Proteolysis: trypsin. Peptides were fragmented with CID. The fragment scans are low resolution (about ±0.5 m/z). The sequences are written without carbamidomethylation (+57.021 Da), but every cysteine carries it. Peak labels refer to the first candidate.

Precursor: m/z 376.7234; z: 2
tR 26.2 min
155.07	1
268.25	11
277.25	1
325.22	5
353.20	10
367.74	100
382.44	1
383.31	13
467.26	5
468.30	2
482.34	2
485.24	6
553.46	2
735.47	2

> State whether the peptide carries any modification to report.
Affirmative: a heavy SILAC label on K7.

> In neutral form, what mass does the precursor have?
With 1.00728 as the proton mass, (m/z − 1.00728) × 2 = 751.432 Da.

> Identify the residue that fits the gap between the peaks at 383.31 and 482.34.
Between the peaks lies a gap of 99.03, matching valine (V), for which the residue mass is 99.07.

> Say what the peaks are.
155.07 y1 +K[Label:13C(6)15N(2)]; 268.25 y2 +L; 383.31 y3 +D; 482.34 y4 +V; 553.46 y5 +A; 485.24 b5; 353.20 b4-NH3; 467.26 b5-H2O; 367.74 precursor-H2O 2+

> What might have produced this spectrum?
QAAVDLK[Label:13C(6)15N(2)]
Match confidence: confident
Not ruled out: none found

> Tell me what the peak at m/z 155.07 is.
You are looking at y1 at m/z 155.07, which corresponds to the last residue (K), charge 1+.

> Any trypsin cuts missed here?
Count: 0.

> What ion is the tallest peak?
m/z 367.74 is precursor-H2O 2+: the whole peptide after loss of water.